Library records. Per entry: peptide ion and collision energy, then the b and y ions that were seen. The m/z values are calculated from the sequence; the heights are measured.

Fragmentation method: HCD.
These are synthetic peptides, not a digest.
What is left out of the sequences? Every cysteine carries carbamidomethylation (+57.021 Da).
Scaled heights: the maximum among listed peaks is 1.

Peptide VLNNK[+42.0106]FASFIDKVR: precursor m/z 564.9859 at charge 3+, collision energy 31
mz:175.119 ab:0.10 = y1
mz:201.645 ab:0.02 = y3++
mz:213.160 ab:0.26 = b2
mz:274.187 ab:0.08 = y2
mz:306.179 ab:0.01 = b5++
mz:315.700 ab:0.04 = y5++
mz:327.203 ab:0.03 = b3
mz:389.235 ab:0.06 = y6++
mz:402.282 ab:0.21 = y3
mz:432.751 ab:0.10 = y7++
mz:441.246 ab:0.02 = b4
mz:468.269 ab:0.13 = y8++
mz:517.309 ab:0.30 = y4
mz:541.803 ab:0.23 = y9++
mz:611.351 ab:0.07 = b5
mz:626.856 ab:0.26 = y10++
mz:630.393 ab:0.25 = y5
mz:683.878 ab:0.33 = y11++
mz:740.899 ab:1.00 = y12++
mz:758.420 ab:0.03 = b6
mz:777.462 ab:0.20 = y6
mz:797.441 ab:0.36 = y13++
mz:829.457 ab:0.02 = b7
mz:864.494 ab:0.43 = y7
mz:935.531 ab:0.48 = y8
mz:1082.599 ab:0.50 = y9
mz:1252.705 ab:0.08 = y10

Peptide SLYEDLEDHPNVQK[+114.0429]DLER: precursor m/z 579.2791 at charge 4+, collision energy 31
mz:175.119 ab:0.06 = y1
mz:201.123 ab:0.36 = b2
mz:304.162 ab:0.05 = y2
mz:417.246 ab:0.09 = y3
mz:451.738 ab:0.03 = y6++
mz:493.229 ab:0.02 = b4
mz:501.272 ab:0.02 = y7++
mz:532.273 ab:0.16 = y4
mz:569.620 ab:0.04 = y13+++
mz:606.820 ab:0.20 = y9++
mz:607.962 ab:0.03 = y14+++
mz:650.977 ab:0.04 = y15+++
mz:675.350 ab:0.11 = y10++
mz:705.331 ab:0.16 = y16+++
mz:732.863 ab:0.17 = y11++
mz:774.410 ab:0.14 = y5
mz:797.384 ab:0.25 = y12++
mz:853.926 ab:0.26 = y13++
mz:902.469 ab:0.10 = y6
mz:911.440 ab:1.00 = y14++
mz:975.961 ab:0.37 = y15++
mz:1212.633 ab:0.14 = y9

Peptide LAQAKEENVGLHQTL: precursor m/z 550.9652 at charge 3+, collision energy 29
mz:132.102 ab:0.15 = y1
mz:185.128 ab:0.71 = b2
mz:233.150 ab:0.15 = y2
mz:313.187 ab:0.14 = b3
mz:361.208 ab:0.09 = y3
mz:384.224 ab:0.17 = b4
mz:442.727 ab:0.08 = b8++
mz:498.267 ab:0.28 = y4
mz:611.351 ab:0.07 = y5
mz:634.336 ab:0.09 = y11++
mz:641.362 ab:0.08 = b6
mz:668.373 ab:1.00 = y6
mz:669.854 ab:0.46 = y12++
mz:709.873 ab:0.10 = b13++
mz:733.884 ab:0.59 = y13++
mz:760.397 ab:0.21 = b14++
mz:767.441 ab:0.20 = y7
mz:769.402 ab:0.96 = y14++
mz:770.404 ab:0.40 = b7
mz:884.447 ab:0.42 = b8
mz:1139.569 ab:0.15 = y10

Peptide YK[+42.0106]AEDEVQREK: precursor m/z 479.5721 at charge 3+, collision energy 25
mz:147.113 ab:0.03 = y1
mz:330.195 ab:0.05 = y5++
mz:334.176 ab:0.17 = b2
mz:394.717 ab:0.08 = y6++
mz:405.213 ab:0.03 = b3
mz:432.257 ab:0.02 = y3
mz:452.230 ab:0.05 = y7++
mz:516.751 ab:0.07 = y8++
mz:534.256 ab:0.02 = b4
mz:552.270 ab:1.00 = y9++
mz:560.315 ab:0.10 = y4
mz:637.323 ab:0.33 = y10++
mz:645.802 ab:0.02 = b10++
mz:649.283 ab:0.05 = b5
mz:659.383 ab:0.03 = y5
mz:778.325 ab:0.04 = b6
mz:788.426 ab:0.01 = y6
mz:903.453 ab:0.02 = y7

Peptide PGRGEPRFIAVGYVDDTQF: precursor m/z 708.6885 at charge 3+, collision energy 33
mz:166.086 ab:0.23 = y1
mz:294.145 ab:0.07 = y2
mz:311.183 ab:0.03 = b3
mz:375.704 ab:0.02 = b7++
mz:395.193 ab:0.01 = y3
mz:449.238 ab:0.01 = b8++
mz:497.247 ab:0.20 = b5
mz:505.780 ab:0.04 = b9++
mz:541.299 ab:0.10 = b10++
mz:590.833 ab:0.17 = b11++
mz:619.344 ab:0.45 = b12++
mz:700.875 ab:0.92 = b13++
mz:750.401 ab:0.44 = b7
mz:807.923 ab:0.57 = b15++
mz:865.436 ab:1.00 = b16++
mz:907.441 ab:0.24 = y16++
mz:915.960 ab:0.13 = b17++
mz:979.990 ab:0.11 = b18++

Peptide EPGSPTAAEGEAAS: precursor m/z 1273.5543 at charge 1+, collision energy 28
mz:227.103 ab:0.02 = b2
mz:371.156 ab:0.06 = b4
mz:434.188 ab:0.02 = y5
mz:468.209 ab:0.06 = b5
mz:563.231 ab:0.12 = y6
mz:569.257 ab:0.12 = b6
mz:634.268 ab:0.31 = y7
mz:640.294 ab:0.45 = b7
mz:705.305 ab:0.18 = y8
mz:711.331 ab:0.69 = b8
mz:840.373 ab:0.59 = b9
mz:897.395 ab:0.27 = b10
mz:903.405 ab:1.00 = y10
mz:990.437 ab:0.24 = y11
mz:1026.438 ab:0.49 = b11
mz:1047.459 ab:0.16 = y12
mz:1097.475 ab:0.55 = b12
mz:1144.512 ab:0.18 = y13
mz:1168.512 ab:0.61 = b13